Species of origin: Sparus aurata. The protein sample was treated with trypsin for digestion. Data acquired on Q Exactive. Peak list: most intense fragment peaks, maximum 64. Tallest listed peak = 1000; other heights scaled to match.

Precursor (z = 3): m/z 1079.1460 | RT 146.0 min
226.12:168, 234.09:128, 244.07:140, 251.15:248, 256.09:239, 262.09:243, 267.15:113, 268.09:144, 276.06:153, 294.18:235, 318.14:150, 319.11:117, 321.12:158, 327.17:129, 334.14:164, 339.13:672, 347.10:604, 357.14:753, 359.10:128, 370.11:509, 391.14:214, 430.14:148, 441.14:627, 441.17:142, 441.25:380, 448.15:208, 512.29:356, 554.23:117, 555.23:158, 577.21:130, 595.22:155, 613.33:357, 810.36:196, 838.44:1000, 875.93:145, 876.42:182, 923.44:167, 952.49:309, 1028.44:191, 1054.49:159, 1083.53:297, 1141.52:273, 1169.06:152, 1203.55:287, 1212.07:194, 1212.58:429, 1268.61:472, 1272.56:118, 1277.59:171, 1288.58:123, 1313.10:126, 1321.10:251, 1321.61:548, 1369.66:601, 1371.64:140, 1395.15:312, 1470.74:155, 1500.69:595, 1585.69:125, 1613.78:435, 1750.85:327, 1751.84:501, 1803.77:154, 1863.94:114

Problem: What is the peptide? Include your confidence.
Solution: ADC(cam)TFSMSDEDLLHLMTGQMNPQTAFFK, confident

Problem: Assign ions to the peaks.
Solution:
ion	m/z
internal PQ	226.12
internal C(cam)T-CO	234.09
internal C(cam)T-H2O	244.07
internal LH	251.15
internal C(cam)T	262.09
internal DC(cam)	276.06
y2	294.18
a3	319.11
internal PQT	327.17
b3	347.10
b4-H2O	430.14
y3	441.25
b4	448.15
y4	512.29
b5-H2O	577.21
b5	595.22
y5	613.33
y7	838.44
y15++	875.93
y15++ isotope	876.42
y8	952.49
y9	1083.53
y21-NH3++	1203.55
y21++	1212.07
y21++ isotope	1212.58
y11	1268.61
y22++	1277.59
y23++	1321.10
y23++ isotope	1321.61
y12	1369.66
y13	1500.69
y14	1613.78
y15	1750.85
y15 isotope	1751.84
y16	1863.94